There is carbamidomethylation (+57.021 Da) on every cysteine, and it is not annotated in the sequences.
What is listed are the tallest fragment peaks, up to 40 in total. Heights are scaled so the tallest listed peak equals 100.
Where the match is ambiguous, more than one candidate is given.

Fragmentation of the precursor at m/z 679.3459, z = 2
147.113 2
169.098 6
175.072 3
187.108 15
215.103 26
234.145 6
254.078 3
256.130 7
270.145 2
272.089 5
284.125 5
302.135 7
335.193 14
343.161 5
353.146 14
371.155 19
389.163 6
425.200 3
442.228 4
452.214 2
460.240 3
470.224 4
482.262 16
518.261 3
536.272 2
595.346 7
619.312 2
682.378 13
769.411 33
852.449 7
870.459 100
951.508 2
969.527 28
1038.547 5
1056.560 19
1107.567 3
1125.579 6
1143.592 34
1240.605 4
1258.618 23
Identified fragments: {"147.11": "y1 +K", "234.15": "y2 +S", "335.19": "y3 +T", "482.26": "y4 +F", "595.35": "y5 +L", "682.38": "y6 +S", "769.41": "y7 +S", "870.46": "y8 +T", "969.53": "y9 +V", "1056.56": "y10 +S", "1143.59": "y11 +S", "1258.62": "y12 +D", "215.10": "b2 +VD", "302.14": "b3 +S", "389.16": "b4 +S", "852.45": "y8-H2O", "951.51": "y9-H2O", "1038.55": "y10-H2O", "1125.58": "y11-H2O", "1240.61": "y12-H2O", "284.13": "b3-H2O", "371.16": "b4-H2O", "470.22": "b5-H2O", "187.11": "a2", "175.07": "int SS"}
Peptide call: VDSSVTSSLFTSK, probability 99%
Modifications: none; Calculated monoisotopic mass: 1356.6773 Da; Share of listed intensity explained: 86%; Bonds covered: 12 of 12; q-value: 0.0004; Protein: Nuclear pore complex protein Nup50-like (LOC113507998, A0A7E5X0P3); Location: 96-108; Organism: Trichoplusia ni

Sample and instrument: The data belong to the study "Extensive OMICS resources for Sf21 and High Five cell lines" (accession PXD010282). The study covers Spodoptera frugiperda and Trichoplusia ni. Sample details: strain: High Five; material: cells; extract: tryptic peptides, high pH reversed-phase prefractionated; method: MaxQuant Andromeda peak list, HCD FTMS. Digestion: trypsin. Processing: isotope clusters collapsed and converted to charge 1; other peaks left as measured.